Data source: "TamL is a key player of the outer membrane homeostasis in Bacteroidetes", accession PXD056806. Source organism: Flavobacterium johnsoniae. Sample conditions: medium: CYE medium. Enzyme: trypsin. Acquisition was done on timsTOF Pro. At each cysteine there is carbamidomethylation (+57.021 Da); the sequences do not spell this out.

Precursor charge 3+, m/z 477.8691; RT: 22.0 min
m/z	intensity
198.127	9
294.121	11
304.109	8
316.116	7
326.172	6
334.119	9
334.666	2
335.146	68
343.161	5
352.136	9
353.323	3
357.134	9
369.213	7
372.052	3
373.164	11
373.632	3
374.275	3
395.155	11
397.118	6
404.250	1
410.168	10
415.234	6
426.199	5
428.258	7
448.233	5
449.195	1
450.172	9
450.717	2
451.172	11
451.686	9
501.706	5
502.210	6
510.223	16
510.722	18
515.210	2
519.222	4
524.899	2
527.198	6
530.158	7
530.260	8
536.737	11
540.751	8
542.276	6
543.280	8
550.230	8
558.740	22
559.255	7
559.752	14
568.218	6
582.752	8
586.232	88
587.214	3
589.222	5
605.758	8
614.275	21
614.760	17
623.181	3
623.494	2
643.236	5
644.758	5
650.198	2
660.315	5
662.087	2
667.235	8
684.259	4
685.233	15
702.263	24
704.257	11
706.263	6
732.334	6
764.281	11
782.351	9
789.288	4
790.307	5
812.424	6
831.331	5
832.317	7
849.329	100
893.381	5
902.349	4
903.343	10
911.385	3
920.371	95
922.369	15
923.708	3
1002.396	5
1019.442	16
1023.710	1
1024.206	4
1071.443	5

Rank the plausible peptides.
GEEPVAFDHDCR [0.99]

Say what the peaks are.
{"y4²⁺": 294.121, "b3": 316.116, "int. EPV": 326.172, "y2": 335.146, "b4-H2O": 395.155, "int. PVAF": 415.234, "y3": 450.172, "y7-H2O²⁺": 451.686, "y8-NH3²⁺": 501.706, "y8-NH3²⁺+i": 502.210, "y8²⁺": 510.223, "y8²⁺+i": 510.722, "int. PVAFD": 530.260, "y9-NH3²⁺": 550.230, "y9²⁺": 558.740, "y10-H2O²⁺": 614.275, "y10-NH3²⁺": 614.760, "y5-H2O": 684.259, "y5-NH3": 685.233, "y5": 702.263, "y6-H2O": 831.331, "y6-NH3": 832.317, "y6": 849.329, "y7-H2O": 902.349, "y7-NH3": 903.343, "y7": 920.371, "y8-NH3": 1002.396, "y8": 1019.442}

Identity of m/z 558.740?
Assignment for m/z 558.740: y9²⁺, i.e. the last 9 residues (PVAFDHDCR), charge 2+.

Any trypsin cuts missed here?
No, none.

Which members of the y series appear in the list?
y2, y3, y4, y5, y6, y7, y8 and y9.